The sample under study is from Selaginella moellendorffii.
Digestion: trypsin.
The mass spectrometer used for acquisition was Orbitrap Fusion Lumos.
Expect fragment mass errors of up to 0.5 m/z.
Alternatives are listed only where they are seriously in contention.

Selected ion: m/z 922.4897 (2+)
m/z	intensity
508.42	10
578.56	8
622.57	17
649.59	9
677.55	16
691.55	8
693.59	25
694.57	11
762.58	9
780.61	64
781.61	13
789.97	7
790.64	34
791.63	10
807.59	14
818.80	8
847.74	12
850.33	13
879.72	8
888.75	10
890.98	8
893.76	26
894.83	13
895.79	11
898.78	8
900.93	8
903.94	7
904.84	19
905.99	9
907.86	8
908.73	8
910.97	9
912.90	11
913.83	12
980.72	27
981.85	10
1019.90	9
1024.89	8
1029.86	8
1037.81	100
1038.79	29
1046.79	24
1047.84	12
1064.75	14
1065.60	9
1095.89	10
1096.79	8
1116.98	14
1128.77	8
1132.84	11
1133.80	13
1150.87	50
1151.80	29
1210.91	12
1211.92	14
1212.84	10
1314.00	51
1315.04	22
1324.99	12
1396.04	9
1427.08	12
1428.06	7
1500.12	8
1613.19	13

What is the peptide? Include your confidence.
VGNFLYLGSLSANYIGR (99%)

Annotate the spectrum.
508.42 -> y4+, 622.57 -> y5+, 677.55 -> b6-NH3+, 693.59 -> y6+, 694.57 -> b6+, 762.58 -> y7-H2O+, 780.61 -> y7+, 781.61 -> y7+ 13C, 790.64 -> b7-NH3+, 791.63 -> b7-NH3+ 13C, 807.59 -> b7+, 847.74 -> b8-NH3+, 893.76 -> y8+, 894.83 -> y8+ 13C, 913.83 -> prec-H2O++, 980.72 -> y9+, 981.85 -> y9+ 13C, 1037.81 -> y10+, 1038.79 -> y10+ 13C, 1046.79 -> b10-H2O+, 1047.84 -> b10-H2O+ 13C, 1064.75 -> b10+, 1065.60 -> b10+ 13C, 1132.84 -> y11-H2O+, 1133.80 -> b11-H2O+ or y11-NH3+, 1150.87 -> y11+, 1314.00 -> y12+, 1315.04 -> y12+ 13C, 1427.08 -> y13+, 1428.06 -> y13+ 13C, 1500.12 -> b14+, 1613.19 -> b15+